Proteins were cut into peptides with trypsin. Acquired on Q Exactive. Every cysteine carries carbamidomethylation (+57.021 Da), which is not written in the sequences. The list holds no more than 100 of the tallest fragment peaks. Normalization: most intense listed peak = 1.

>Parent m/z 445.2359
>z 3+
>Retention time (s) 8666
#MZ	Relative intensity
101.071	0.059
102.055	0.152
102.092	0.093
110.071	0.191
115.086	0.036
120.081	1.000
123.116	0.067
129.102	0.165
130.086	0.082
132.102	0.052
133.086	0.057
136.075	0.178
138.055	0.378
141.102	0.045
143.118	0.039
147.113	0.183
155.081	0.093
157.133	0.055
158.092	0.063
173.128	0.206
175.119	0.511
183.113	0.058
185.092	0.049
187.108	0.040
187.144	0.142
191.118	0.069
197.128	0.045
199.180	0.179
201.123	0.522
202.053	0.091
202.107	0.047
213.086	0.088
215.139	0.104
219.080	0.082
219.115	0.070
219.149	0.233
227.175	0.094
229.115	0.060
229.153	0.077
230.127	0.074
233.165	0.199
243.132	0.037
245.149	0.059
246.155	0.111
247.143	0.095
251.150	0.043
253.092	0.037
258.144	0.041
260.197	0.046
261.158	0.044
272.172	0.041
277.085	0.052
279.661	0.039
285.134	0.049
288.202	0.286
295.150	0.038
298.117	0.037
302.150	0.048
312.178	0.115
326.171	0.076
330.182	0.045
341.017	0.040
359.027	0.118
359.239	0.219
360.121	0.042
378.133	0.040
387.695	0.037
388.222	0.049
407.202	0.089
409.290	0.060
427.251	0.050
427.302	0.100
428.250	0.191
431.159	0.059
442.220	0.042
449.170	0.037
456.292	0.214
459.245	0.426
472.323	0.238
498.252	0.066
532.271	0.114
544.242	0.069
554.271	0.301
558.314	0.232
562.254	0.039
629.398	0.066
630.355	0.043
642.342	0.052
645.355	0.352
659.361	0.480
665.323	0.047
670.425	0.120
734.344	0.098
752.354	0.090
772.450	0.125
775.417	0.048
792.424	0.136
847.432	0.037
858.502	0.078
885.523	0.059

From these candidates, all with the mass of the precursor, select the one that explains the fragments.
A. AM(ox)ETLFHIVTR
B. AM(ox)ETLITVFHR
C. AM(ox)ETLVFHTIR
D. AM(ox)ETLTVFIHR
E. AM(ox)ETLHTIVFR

AM(ox)ETLITVFHR, labeled B. Match counts for b and y ions: 7 for A, 13 for B, 8 for C, 8 for D and 7 for E.

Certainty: 99%
Assignments: [(175.119, "y1"), (312.178, "y2"), (459.245, "y3"), (230.127, "y3^2"), (558.314, "y4"), (279.661, "y4^2"), (659.361, "y5"), (330.182, "y5^2"), (772.450, "y6"), (885.523, "y7"), (219.080, "b2"), (449.170, "b4"), (562.254, "b5"), (158.092, "y1-17"), (295.150, "y2-17"), (442.220, "y3-17"), (155.081, "b2-64"), (431.159, "b4-18"), (498.252, "b5-64"), (544.242, "b5-18"), (360.121, "int(M(ox)ET-18)"), (378.133, "int(M(ox)ET)"), (102.055, "immonium E"), (110.071, "immonium H"), (120.081, "immonium F")]